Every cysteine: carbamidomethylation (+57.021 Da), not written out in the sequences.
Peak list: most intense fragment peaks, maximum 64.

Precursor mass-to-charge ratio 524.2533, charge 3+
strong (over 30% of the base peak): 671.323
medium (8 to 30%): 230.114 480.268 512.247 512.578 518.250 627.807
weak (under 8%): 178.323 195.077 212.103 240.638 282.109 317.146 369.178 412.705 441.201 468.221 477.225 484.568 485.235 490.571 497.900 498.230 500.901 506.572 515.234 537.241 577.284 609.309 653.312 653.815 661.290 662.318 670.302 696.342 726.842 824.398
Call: TQSTTVEQSEPHAR [0.99]
Theoretical neutral mass: 1569.7383 Da | Precursor mass error: -0.2 ppm | Bond coverage: 9 of 13 | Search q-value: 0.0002 | Order not shown by the fragments: T5-V6, P11-R14
Matched peaks: 212.103 is b2-H2O, 230.114 is b2, 240.638 is y4(2+), 317.146 is b3, 412.705 is y7(2+), 468.221 is y8-H2O(2+), 477.225 is y8(2+), 480.268 is y4, 490.571 is y13(3+), 518.250 is precursor-H2O(3+), 577.284 is y10(2+), 609.309 is y5, 627.807 is y11(2+), 662.318 is y12-H2O(2+), 671.323 is y12(2+), 696.342 is y6, 726.842 is y13-NH3(2+), 824.398 is y7

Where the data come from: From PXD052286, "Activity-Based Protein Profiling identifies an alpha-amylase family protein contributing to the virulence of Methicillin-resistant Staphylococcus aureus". Source organism: Staphylococcus aureus. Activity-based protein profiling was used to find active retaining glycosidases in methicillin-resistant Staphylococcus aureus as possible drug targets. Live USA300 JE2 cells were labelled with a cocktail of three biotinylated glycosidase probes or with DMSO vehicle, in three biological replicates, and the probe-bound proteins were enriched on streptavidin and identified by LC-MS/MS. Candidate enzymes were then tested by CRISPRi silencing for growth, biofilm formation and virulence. Conditions of this sample: strain: USA300 JE2; material: cells; medium: tryptic soy agar with 100 mM MgCl2; time: 24 h growth; extract: streptavidin enrichment of probe-labelled proteins. Proteins were digested with trypsin. Setup: LTQ Orbitrap, CID.